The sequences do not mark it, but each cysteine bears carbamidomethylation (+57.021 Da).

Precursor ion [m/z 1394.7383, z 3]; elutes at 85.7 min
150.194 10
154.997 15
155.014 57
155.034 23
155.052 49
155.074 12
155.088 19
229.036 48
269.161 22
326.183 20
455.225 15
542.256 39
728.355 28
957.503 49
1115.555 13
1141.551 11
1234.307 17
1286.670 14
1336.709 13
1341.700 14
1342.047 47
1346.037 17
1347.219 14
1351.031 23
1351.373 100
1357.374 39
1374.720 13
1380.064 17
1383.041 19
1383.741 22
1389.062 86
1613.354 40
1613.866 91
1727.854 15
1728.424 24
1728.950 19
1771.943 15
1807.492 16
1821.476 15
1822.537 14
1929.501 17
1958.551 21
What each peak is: 269.16 y2, 326.18 y3, 455.23 y4, 542.26 y5, 728.36 y7, 957.50 y9, 1771.94 y16, 1821.48 y32 2+, 1613.35 b28 2+, 1286.67 y23-H2O 2+, 1389.06 p-NH3 3+, 1613.87 b28 2+ 13C
Proposed peptide: KLLEGEENRITIPVQTFSNLQIRETSLDTKSVSEGHL
Match confidence: toss-up, 60%
Could also be: none close

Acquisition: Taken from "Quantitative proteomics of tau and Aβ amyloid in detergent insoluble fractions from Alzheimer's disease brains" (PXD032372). Organism of origin: Homo sapiens. Conditions of this sample: material: frontal cortex; clinical group: Alzheimer's disease. The proteins had been digested by Lys-N. For these measurements the instrument was Orbitrap Eclipse and fragmentation was done by HCD.